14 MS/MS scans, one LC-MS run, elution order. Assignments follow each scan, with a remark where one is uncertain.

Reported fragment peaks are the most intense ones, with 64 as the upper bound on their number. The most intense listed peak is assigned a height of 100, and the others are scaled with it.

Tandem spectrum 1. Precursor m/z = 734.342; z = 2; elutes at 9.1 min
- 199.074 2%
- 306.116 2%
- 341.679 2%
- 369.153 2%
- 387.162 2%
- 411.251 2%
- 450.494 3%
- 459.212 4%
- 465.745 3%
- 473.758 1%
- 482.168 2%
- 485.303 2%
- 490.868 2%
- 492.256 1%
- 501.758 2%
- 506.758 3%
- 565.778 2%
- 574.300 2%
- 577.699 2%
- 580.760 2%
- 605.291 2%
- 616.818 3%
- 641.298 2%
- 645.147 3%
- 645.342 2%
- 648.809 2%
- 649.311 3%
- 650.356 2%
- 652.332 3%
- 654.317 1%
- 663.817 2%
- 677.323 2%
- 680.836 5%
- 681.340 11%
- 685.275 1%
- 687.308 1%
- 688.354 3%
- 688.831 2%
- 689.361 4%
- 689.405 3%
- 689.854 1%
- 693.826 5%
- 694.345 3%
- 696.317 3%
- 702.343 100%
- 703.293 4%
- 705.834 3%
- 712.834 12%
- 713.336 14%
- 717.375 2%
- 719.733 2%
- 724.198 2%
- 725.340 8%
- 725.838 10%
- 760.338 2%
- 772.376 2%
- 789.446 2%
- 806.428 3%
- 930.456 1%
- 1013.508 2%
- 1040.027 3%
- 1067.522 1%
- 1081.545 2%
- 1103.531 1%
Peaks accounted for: b4-H2O (369.153) | b4 (387.162) | y3-NH3 (411.251) | y11^2+ (605.291) | y12^2+ (648.809) | y12^2+ M+1 (649.311) | y6-NH3 (688.354) | precursor-CH4SO^2+ (702.343) | precursor-H2O^2+ (725.340) | precursor-H2O^2+ M+1 (725.838) | y7 (806.428)
Putative peptide: (carb)-GASQAGM(ox)TGYGRPR [very weak, 35%]

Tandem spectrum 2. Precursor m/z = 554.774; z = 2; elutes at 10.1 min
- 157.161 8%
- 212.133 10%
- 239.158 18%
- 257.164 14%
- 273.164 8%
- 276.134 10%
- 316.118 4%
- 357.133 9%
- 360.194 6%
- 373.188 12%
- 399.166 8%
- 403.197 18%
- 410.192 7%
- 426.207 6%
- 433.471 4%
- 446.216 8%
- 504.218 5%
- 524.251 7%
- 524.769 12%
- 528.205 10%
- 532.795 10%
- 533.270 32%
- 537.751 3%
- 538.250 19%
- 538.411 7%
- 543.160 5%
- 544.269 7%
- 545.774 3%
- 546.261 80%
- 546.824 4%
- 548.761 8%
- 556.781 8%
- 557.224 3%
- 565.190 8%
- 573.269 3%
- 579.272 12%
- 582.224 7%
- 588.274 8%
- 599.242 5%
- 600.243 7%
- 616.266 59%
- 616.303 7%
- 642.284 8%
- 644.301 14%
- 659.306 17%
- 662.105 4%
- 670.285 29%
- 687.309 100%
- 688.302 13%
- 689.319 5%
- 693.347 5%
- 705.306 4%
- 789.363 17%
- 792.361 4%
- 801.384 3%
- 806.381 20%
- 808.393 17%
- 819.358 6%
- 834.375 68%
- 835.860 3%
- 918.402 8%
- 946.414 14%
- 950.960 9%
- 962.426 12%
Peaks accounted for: a2 (273.164) | internal FQ (276.134) | b3-NH3 (399.166) | y8-H2O^2+ (446.216) | b4-NH3 (528.205) | precursor-H2O^2+ (545.774) | precursor-NH3^2+ (546.261) | a5 (588.274) | b5-NH3 (599.242) | b5 (616.266) | a6 (659.306) | b6-NH3 (670.285) | b6 (687.309) | y6 (693.347) | a7 (806.381) | y7 (808.393) | b7 (834.375) | b8 (962.426)
Putative peptide: (carb)-RTDEAAFQK [weak, 60%]

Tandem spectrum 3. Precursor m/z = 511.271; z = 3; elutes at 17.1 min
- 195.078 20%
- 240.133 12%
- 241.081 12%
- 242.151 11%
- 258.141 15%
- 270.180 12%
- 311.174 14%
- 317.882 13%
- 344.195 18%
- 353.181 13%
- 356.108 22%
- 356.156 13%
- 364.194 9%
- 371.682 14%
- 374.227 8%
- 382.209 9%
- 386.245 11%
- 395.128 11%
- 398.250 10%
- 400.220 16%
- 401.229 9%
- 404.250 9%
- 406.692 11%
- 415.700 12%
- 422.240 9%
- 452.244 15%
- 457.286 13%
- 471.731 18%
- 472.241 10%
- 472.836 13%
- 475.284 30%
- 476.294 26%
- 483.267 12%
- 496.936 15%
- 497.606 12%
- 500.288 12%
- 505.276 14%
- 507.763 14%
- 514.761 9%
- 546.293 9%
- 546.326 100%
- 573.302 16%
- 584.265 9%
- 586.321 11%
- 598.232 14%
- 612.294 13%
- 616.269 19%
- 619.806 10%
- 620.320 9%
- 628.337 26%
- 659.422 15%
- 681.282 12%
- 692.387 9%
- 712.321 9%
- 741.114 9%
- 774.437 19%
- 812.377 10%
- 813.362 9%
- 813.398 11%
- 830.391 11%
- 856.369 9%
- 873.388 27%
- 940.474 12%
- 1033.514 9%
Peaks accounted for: y2-H2O (258.141) | y3-H2O (386.245) | internal AAKE (400.220) | y3 (404.250) | y8^2+ (452.244) | y4 (475.284) | b4 (500.288) | precursor-H2O^3+ (505.276) | y9-H2O^2+ (507.763) | y5 (546.326) | y10^2+ (573.302) | b5-NH3 (612.294) | b11-NH3^2+ (620.320) | y11-H2O^2+ (628.337) | y12-H2O^2+ (692.387) | y7 (774.437) | b7-NH3 (856.369) | b7 (873.388)
Putative peptide: (carb)-SKQLEEDIAAKEK [weak, 45%]; else SK(carb)QLEEDIAAKEK [very weak, 5%]
The fragments leave the site open.

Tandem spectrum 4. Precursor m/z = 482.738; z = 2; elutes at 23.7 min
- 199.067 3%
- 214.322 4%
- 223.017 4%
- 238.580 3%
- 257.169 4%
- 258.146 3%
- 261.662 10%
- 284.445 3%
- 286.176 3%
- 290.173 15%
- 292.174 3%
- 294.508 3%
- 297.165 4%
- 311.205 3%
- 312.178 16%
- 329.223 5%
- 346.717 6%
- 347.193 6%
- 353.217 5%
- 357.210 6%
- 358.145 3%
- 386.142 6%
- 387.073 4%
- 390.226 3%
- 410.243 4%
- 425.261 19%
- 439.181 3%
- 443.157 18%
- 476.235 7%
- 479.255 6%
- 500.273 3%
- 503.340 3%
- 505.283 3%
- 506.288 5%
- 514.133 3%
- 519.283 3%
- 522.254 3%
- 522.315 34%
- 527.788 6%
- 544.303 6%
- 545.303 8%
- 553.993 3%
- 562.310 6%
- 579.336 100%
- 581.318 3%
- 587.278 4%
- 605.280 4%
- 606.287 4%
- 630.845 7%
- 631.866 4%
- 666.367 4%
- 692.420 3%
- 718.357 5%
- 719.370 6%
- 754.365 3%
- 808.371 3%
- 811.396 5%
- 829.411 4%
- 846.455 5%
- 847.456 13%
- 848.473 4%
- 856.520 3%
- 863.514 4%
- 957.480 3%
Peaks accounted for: y4^2+ (261.662) | y5^2+ (290.173) | y2 (312.178) | y6^2+ (346.717) | a3 (358.145) | b3 (386.142) | y3 (425.261) | b4 (443.157) | y4-NH3 (505.283) | y4 (522.315) | y5-NH3 (562.310) | y5 (579.336) | y6 (692.420)
Putative peptide: C(pyrocam)ELGPLHR [moderate, 75%]

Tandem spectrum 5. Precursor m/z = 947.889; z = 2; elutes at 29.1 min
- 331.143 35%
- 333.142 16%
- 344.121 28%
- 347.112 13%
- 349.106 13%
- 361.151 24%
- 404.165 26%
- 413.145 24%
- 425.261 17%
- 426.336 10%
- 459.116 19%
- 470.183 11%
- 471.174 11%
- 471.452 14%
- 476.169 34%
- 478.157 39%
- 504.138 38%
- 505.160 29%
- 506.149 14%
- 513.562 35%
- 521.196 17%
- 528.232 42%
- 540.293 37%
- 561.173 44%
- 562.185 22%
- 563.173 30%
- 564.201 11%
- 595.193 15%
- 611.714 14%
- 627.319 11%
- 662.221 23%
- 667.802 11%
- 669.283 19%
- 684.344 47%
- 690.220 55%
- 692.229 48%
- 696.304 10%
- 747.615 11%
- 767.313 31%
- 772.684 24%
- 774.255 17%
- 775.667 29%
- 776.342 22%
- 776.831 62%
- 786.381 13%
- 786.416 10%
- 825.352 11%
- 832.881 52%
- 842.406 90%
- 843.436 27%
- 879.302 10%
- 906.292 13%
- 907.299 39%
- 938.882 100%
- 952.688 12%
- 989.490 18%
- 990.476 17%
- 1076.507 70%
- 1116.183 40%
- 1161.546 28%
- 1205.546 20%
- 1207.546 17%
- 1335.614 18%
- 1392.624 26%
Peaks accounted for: internal LC(cam)G (331.143) | b3 (344.121) | internal SLC(cam) (361.151) | y3 (425.261) | y4 (540.293) | b5 (561.173) | y5 (627.319) | a6 (662.221) | y12^2+ (667.802) | y6 (684.344) | b6 (690.220) | y13^2+ (696.304) | y14-H2O^2+ (767.313) | y14^2+ (776.342) | y15^2+ (832.881) | y8 (842.406) | b8 (906.292) | precursor-H2O^2+ (938.882) | y9 (989.490) | y10 (1076.507) | y11 (1205.546)
Putative peptide: C(pyrocam)SLC(cam)GEESFGTGSDHLR [moderate, 70%]

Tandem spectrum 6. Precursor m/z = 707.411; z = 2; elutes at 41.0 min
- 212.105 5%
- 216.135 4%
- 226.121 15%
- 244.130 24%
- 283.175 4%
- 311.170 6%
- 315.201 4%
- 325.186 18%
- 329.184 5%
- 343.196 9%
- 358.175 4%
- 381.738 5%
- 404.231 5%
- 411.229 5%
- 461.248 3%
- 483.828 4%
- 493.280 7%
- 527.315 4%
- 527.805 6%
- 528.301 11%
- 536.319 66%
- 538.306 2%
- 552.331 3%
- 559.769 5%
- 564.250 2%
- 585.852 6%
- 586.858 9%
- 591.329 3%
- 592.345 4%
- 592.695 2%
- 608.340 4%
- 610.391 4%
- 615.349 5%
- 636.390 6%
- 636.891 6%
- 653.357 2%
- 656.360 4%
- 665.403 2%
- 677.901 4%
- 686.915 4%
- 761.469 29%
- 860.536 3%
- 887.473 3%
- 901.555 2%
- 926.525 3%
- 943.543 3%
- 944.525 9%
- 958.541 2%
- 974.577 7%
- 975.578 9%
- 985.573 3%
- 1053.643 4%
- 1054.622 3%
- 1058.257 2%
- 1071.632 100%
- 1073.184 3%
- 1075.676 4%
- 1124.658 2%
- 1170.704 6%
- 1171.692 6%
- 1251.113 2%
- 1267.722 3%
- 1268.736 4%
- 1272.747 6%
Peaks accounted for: a2 (216.135) | b2-H2O (226.121) | b2 (244.130) | internal VPN (311.170) | a3 (315.201) | b3-H2O (325.186) | b3 (343.196) | y9-H2O^2+ (527.315) | y9-NH3^2+ (527.805) | y9^2+ (536.319) | y10^2+ (585.852) | b6 (653.357) | y6 (761.469) | y7 (860.536) | y8 (974.577) | y9-NH3 (1054.622) | y9 (1071.632) | y10 (1170.704) | b11 (1267.722) | b11 M+1 (1268.736)
Putative peptide: (carb)-VTVPNVPIRFTK [moderate, 80%]

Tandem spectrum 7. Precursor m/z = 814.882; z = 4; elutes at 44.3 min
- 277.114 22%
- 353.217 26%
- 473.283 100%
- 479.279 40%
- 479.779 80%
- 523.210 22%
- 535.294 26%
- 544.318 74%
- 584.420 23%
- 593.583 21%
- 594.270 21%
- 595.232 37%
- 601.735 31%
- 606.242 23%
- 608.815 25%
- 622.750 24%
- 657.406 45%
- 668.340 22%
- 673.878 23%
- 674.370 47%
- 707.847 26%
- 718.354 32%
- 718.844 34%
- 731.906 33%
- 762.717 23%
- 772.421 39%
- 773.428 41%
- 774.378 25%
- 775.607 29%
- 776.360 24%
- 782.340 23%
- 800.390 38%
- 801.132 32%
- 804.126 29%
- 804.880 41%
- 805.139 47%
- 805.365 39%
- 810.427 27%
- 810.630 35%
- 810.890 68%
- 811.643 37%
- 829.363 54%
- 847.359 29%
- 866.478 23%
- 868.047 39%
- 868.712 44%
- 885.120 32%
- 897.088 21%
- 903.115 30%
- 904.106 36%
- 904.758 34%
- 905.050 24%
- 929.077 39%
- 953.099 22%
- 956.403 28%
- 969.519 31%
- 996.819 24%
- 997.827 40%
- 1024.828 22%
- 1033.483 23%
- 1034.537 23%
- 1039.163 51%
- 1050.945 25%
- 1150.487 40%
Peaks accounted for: y4 (473.283) | y9^2+ (479.279) | y10-NH3^2+ (535.294) | y5 (544.318) | b11^2+ (595.232) | y11-NH3^2+ (608.815) | y6 (657.406) | y12^2+ (673.878) | y7 (772.421) | precursor-NH3^4+ (810.630) | y18^2+ (1034.537) | b20^2+ (1150.487)
Putative peptide: AAEDYGVTKTDMFQTVDLFEGKDLAAVQR + a calcium ion in place of two protons (+37.947 Da) (site open) [weak, 40%]

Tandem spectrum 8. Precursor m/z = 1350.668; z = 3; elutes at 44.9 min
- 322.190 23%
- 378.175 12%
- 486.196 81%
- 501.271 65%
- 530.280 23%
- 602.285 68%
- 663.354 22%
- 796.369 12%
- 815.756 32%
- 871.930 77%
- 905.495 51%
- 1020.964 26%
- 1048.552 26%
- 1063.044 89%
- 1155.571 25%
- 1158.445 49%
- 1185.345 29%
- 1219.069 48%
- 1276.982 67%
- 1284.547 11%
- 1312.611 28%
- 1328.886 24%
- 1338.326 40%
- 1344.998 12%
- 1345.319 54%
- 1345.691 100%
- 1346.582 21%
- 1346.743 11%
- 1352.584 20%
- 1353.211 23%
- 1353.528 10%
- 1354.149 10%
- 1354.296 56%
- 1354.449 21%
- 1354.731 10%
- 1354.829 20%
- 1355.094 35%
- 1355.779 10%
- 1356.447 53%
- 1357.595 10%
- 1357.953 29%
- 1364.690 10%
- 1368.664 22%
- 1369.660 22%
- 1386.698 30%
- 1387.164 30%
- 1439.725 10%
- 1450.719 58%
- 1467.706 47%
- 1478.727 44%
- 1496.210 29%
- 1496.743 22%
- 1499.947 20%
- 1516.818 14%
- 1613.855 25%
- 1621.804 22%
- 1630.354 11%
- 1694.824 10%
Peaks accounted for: y2 (322.190) | b5-NH3 (486.196) | y10^2+ (530.280) | b6 (602.285) | y6 (663.354) | b8-H2O (796.369) | b16^2+ (871.930) | y8 (905.495) | y19^2+ (1020.964) | b20^2+ (1063.044) | y23^2+ (1219.069) | precursor-NH3^3+ (1344.998) | b13-NH3 (1369.660) | b13 (1386.698) | b27^2+ (1467.706) | b28^2+ (1496.210) | y28^2+ (1496.743) | b15 (1613.855)
Putative peptide: YGGQPVPN(deam)FPSKLQVEPAVDTSGIQC(cam)YGPGIEGQGVFR [weak, 50%]

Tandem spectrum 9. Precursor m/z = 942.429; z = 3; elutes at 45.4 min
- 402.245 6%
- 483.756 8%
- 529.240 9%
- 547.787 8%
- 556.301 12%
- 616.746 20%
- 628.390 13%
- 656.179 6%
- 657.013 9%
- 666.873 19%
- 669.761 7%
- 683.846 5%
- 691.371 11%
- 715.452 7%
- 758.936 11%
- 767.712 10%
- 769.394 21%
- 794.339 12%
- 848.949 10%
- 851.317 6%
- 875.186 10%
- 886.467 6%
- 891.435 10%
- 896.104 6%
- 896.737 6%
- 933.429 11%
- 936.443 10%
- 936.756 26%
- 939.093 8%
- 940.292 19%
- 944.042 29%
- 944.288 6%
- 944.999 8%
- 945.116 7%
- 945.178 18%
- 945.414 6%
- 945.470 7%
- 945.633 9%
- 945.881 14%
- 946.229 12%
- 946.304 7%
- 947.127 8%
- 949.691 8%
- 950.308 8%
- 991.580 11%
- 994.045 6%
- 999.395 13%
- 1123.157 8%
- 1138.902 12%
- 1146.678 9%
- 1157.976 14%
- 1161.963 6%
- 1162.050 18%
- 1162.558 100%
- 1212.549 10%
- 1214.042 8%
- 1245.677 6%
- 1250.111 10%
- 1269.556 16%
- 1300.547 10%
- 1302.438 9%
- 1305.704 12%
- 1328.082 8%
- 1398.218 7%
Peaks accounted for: y3 (402.245) | b10^2+ (616.746) | y6 (715.452) | b14-H2O^2+ (851.317) | precursor-H2O^3+ (936.443) | precursor-NH3^3+ (936.756) | y8 (991.580) | b16^2+ (999.395) | y19^2+ (1162.050)
Putative peptide: C(pyrocam)C(cam)AKPESERMPC(cam)TEDYLSLILNR [weak, 40%]

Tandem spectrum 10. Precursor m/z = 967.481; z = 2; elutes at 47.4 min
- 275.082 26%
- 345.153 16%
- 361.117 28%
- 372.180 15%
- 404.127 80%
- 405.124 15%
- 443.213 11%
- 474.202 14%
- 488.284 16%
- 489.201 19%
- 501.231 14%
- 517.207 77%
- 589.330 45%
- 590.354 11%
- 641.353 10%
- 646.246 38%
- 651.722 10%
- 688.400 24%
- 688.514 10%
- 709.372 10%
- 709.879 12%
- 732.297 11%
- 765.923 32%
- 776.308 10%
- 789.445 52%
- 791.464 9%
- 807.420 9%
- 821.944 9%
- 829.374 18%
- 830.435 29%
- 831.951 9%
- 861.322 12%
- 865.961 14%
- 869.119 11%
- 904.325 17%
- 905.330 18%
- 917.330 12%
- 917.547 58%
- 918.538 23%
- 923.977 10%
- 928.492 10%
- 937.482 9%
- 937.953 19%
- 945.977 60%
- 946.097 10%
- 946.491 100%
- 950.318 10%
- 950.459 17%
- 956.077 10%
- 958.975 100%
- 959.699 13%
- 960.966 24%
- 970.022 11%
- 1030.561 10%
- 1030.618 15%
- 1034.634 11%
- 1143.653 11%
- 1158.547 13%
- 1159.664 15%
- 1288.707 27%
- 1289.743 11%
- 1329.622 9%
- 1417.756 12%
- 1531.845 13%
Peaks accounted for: b2 (275.082) | b3 (404.127) | internal AELE (443.213) | y4 (488.284) | b4 (517.207) | y5 (589.330) | b5 (646.246) | y6 (688.400) | y12^2+ (709.372) | y12^2+ M+1 (709.879) | y13^2+ (765.923) | y7 (789.445) | y14-NH3^2+ (821.944) | b14-NH3^2+ (829.374) | y14^2+ (830.435) | y15^2+ (865.961) | b7 (904.325) | b7 M+1 (905.330) | y8 (917.547) | precursor-NH3^2+ (958.975) | y9 (1030.618) | y10 (1159.664) | y11 (1288.707) | y12 (1417.756)
Putative peptide: (carb)-C(cam)AELEEELKTVTNNLK [strong, 90%]
Modified residues: carbamylation on the N-terminus and carbamidomethylation on C1 | Matched intensity: 54% | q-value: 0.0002 | Order not shown by the fragments: N13-K16

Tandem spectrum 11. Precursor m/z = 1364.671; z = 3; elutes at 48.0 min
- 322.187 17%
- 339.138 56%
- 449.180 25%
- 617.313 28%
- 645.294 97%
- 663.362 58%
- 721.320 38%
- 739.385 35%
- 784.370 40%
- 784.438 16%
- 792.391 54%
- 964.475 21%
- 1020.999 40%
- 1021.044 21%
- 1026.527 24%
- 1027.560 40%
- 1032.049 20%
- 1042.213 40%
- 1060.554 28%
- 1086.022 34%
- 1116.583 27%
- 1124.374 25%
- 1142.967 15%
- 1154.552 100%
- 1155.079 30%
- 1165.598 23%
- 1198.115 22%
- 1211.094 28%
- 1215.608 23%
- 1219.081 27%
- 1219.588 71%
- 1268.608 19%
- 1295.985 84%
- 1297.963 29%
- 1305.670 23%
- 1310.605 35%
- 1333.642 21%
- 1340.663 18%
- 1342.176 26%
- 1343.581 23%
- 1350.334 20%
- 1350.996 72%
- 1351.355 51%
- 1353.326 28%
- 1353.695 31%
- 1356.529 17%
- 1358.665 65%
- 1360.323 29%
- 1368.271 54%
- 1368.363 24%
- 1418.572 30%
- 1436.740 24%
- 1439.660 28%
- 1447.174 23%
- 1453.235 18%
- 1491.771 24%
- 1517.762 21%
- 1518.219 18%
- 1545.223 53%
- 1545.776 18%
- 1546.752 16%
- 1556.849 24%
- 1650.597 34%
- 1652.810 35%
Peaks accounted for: y2 (322.187) | b4 (449.180) | b6 (645.294) | y6 (663.362) | y14^2+ (784.370) | y7 (792.391) | b19^2+ (1026.527) | y11 (1116.583) | y22^2+ (1154.552) | y23^2+ (1219.081) | y23^2+ M+1 (1219.588) | y24^2+ (1268.608) | y37^3+ (1295.985) | precursor-H2O^3+ (1358.665) | y13 (1439.660) | y27^2+ (1453.235)
Putative peptide: (carb)-YGGQPVPNFPSKLQVEPAVDTSGIQC(cam)YGPGIEGQGVFR [weak, 40%]

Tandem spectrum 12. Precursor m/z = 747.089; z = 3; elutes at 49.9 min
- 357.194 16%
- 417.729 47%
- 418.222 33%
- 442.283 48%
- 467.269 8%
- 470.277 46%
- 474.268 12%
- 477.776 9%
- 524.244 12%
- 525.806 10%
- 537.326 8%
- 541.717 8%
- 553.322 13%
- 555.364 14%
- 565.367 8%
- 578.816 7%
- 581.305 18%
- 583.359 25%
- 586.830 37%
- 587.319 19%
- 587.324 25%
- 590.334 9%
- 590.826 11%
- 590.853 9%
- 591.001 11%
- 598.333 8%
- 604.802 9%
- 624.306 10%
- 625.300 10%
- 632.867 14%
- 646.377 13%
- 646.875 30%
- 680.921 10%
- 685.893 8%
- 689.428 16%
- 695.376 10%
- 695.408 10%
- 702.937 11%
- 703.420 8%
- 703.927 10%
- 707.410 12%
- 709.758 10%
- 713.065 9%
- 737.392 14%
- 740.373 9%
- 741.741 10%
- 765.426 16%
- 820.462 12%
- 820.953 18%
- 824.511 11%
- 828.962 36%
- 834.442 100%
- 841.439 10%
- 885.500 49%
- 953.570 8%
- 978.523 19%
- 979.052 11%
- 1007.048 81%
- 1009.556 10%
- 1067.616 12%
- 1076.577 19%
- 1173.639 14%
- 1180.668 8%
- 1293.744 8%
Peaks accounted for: internal LGW (357.194) | y7^2+ (417.729) | a4 (442.283) | b4 (470.277) | y8^2+ (474.268) | a5 (555.364) | b5 (583.359) | y10^2+ (587.319) | y5 (624.306) | b11^2+ (646.875) | b12^2+ (703.420) | b12^2+ M+1 (703.927) | y6 (737.392) | y14^2+ (828.962) | y7 (834.442) | y15^2+ (885.500) | b8 (953.570) | y16^2+ (978.523) | y17^2+ (1007.048) | y9 (1076.577) | y10 (1173.639)
Putative peptide: LLGWIQNKLPQ(deam)LPITNFSR [strong, 85%]; else LLGWIQN(deam)KLPQLPITNFSR [very weak, 5%]
The fragments leave the site open.
Modified residues: deamidation on Q11 | Matched intensity: 55% | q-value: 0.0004 | Order not shown by the fragments: Q6-K8, T15-R19

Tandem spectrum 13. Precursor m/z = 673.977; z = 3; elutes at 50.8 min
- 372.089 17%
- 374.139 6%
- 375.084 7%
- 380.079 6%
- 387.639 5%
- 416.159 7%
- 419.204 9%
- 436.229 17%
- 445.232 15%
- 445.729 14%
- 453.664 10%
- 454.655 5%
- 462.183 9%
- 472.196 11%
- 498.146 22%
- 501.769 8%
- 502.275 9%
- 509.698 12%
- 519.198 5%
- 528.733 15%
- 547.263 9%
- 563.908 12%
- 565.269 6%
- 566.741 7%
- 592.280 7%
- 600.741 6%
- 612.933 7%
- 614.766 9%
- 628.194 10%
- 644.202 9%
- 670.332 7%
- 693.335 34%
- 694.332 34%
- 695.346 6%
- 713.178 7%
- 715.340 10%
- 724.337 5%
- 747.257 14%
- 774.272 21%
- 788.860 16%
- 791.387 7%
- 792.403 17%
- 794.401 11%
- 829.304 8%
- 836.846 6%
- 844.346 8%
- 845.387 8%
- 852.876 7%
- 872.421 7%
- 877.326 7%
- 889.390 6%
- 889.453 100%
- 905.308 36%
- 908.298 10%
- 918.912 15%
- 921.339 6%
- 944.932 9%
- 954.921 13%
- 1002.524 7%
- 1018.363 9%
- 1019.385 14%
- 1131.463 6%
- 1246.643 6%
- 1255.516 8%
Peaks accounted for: y3-NH3 (419.204) | y3 (436.229) | y8^2+ (445.232) | y9^2+ (501.769) | y9^2+ M+1 (502.275) | y4-H2O (547.263) | y4 (565.269) | y6 (693.335) | b6 (774.272) | y7 (792.403) | y8-NH3 (872.421) | a7 (877.326) | y8 (889.453) | b7 (905.308) | y16-H2O^2+ (944.932) | y9 (1002.524) | b9 (1131.463) | y11 (1246.643)
Putative peptide: LAM(ox)QEFMILPVGAENFR with a calcium ion in place of two protons (+37.947 Da); the site is not settled [strong, 85%]; else LAMQEFM(ox)ILPVGAENFR with a calcium ion in place of two protons (+37.947 Da); the site is not settled [very weak, 5%]
The fragments leave the site open.

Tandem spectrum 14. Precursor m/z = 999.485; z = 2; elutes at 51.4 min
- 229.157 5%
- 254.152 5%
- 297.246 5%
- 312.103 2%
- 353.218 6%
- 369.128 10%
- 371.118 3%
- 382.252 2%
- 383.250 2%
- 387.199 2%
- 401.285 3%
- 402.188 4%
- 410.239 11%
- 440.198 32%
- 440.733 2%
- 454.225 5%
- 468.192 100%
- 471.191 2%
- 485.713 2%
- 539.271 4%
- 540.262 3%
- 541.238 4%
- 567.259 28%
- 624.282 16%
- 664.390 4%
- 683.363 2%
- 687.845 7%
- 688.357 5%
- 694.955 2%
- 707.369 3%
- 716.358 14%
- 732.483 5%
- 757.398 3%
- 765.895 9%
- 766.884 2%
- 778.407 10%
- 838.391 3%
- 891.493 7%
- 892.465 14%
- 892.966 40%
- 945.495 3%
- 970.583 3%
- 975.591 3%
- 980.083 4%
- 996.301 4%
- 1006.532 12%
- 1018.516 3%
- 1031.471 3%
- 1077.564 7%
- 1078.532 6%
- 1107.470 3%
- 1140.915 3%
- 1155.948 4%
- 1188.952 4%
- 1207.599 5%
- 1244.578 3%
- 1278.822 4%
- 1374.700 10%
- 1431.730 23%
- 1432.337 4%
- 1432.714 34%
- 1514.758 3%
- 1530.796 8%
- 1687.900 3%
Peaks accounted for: internal PGV (254.152) | b3 (312.103) | internal PGVV (353.218) | b4 (369.128) | y3 (401.285) | internal PGVVG (410.239) | a5 (440.198) | b5 (468.192) | b6 (567.259) | b7 (624.282) | y12^2+ (687.845) | y13^2+ (716.358) | y14^2+ (765.895) | y6 (778.407) | y7 (891.493) | y17^2+ (892.465) | y8 (1006.532) | y9 (1077.564) | b12 (1107.470) | y12 (1374.700) | y13 (1431.730) | y14 (1530.796)
Putative peptide: C(pyrocam)APGVVGPAEADIDFDIIR [moderate, 75%]

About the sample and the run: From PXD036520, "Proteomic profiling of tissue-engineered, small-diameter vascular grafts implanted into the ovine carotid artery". Source species: Ovis aries. The digesting enzyme was trypsin. Spectrometer: timsTOF Pro.